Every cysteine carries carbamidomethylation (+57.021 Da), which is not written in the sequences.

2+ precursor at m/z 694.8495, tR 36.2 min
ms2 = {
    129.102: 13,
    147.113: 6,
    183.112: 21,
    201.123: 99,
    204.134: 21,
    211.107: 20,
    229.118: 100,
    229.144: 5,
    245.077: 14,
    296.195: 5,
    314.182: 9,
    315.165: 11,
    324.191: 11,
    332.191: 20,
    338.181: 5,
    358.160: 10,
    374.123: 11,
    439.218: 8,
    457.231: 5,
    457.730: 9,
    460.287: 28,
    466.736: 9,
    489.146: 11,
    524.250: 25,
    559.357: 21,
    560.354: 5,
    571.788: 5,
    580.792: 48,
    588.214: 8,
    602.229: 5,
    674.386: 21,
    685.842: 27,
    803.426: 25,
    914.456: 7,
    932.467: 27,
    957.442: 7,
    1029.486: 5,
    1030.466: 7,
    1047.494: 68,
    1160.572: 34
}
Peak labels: {"147.113": "y1 +K", "204.134": "y2 +G", "332.191": "y3 +Q", "460.287": "y4 +K", "559.357": "y5 +V", "674.386": "y6 +D", "803.426": "y7 +E", "932.467": "y8 +E", "466.736": "y8^2", "1047.494": "y9 +D", "524.250": "y9^2", "1160.572": "y10 +I", "580.792": "y10^2", "229.118": "b2 +EV", "457.231": "b4 +ID", "129.102": "y1-H2O", "314.182": "y3-H2O", "315.165": "y3-NH3", "914.456": "y8-H2O", "457.730": "y8-H2O^2", "1029.486": "y9-H2O", "1030.466": "y9-NH3", "571.788": "y10-H2O^2", "211.107": "b2-H2O", "324.191": "b3-H2O", "439.218": "b4-H2O", "201.123": "a2", "685.842": "p-H2O^2", "245.077": "internal DE", "358.160": "internal IDE", "489.146": "internal DEED"}
Best hit: EVIDEEDVKQGK
Assignment confidence: firm, 99%
Modifications: none
Explained intensity: 91%
Bonds covered: 10 of 11
Organism: Bacillus atrophaeus
Measured neutral mass: 1387.684 Da
Order not shown by the fragments: E1-V2

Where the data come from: Origin (species): Bacillus atrophaeus ATCC 9372. Experimental condition: strain: ATCC 9372; material: spores; extract: SDS-PAGE single band, trypsin digest. Proteins were digested with trypsin. These spectra were measured on Q Exactive HF.